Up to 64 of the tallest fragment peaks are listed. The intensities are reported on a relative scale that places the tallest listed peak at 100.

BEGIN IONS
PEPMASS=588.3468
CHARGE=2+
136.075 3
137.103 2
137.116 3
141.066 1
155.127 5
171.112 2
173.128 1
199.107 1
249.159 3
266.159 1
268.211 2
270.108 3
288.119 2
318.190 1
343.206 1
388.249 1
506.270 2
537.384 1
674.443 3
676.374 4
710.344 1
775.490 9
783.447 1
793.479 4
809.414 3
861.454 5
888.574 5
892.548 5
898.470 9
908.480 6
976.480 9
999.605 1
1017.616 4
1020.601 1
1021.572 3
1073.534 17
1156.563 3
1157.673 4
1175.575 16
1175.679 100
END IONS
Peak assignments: 155.127 = y1; 268.211 = y2; 537.384 = y5; 674.443 = y6; 775.490 = y7; 388.249 = y7²⁺; 888.574 = y8; 1017.616 = y9; 288.119 = b3; 710.344 = b7; 809.414 = b8; 908.480 = b9; 1021.572 = b10; 137.116 = y1-H2O; 999.605 = y9-H2O; 141.066 = b2-H2O; 270.108 = b3-H2O; 1175.679 = parent
Top hit: GTEITHAVVIK[Label:13C(6)15N(2)] (0.99)
Elemental formula: C46[13C]6H90N12[15N]2O16
Calculated mass: 1174.6801 Da
Share of listed intensity explained: 61%
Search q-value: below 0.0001

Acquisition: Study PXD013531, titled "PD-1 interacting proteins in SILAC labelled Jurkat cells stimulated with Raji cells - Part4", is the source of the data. Sample source (organism): Homo sapiens. Enzyme used for proteolysis: trypsin. For these measurements the instrument was Orbitrap Fusion Lumos. Peaks come from MaxQuant's processed lists, in which most multiply charged fragments are given as 1+.